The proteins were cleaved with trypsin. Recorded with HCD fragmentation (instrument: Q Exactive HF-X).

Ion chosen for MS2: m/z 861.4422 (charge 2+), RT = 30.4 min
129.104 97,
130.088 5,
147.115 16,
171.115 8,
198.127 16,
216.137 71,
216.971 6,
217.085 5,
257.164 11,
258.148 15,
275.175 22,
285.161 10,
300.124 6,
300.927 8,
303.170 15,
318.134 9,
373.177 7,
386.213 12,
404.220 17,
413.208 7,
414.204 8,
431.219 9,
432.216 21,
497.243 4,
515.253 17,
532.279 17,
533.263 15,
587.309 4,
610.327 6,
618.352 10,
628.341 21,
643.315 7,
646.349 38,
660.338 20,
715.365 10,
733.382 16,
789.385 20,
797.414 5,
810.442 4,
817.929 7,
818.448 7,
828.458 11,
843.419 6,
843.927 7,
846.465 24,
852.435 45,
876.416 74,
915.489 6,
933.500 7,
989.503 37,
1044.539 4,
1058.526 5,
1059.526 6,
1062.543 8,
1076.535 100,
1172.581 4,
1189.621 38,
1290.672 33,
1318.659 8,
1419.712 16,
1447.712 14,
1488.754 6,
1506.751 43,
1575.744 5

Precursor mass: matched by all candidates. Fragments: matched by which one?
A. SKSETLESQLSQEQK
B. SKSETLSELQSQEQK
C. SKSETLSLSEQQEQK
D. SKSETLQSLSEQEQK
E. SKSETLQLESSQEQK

Answer: C

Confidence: 99%
Ion assignments: 147.12 is y1; 275.18 is y2; 404.22 is y3; 532.28 is y4; 660.34 is y5; 789.39 is y6; 876.42 is y7; 989.50 is y8; 1076.54 is y9; 1189.62 is y10; 1290.67 is y11; 1419.71 is y12; 1506.75 is y13; 817.93 is y14++; 216.14 is b2; 303.17 is b3; 432.22 is b4; 533.26 is b5; 646.35 is b6; 733.38 is b7; 846.47 is b8; 933.50 is b9; 1062.54 is b10; 1318.66 is b12; 1447.71 is b13; 129.10 is y1-H2O; 130.09 is y1-NH3; 257.16 is y2-H2O; 258.15 is y2-NH3; 643.32 is y5-NH3; 1058.53 is y9-H2O; 198.13 is b2-H2O; 285.16 is b3-H2O; 414.20 is b4-H2O; 515.25 is b5-H2O; 628.34 is b6-H2O; 715.37 is b7-H2O; 828.46 is b8-H2O; 915.49 is b9-H2O; 1044.54 is b10-H2O; 618.35 is a6; 852.44 is parent-H2O++; 217.09 is int. SE; 300.12 is int. SET-H2O; 318.13 is int. SET; 431.22 is int. SETL; 1059.53 is y9-H2O 13C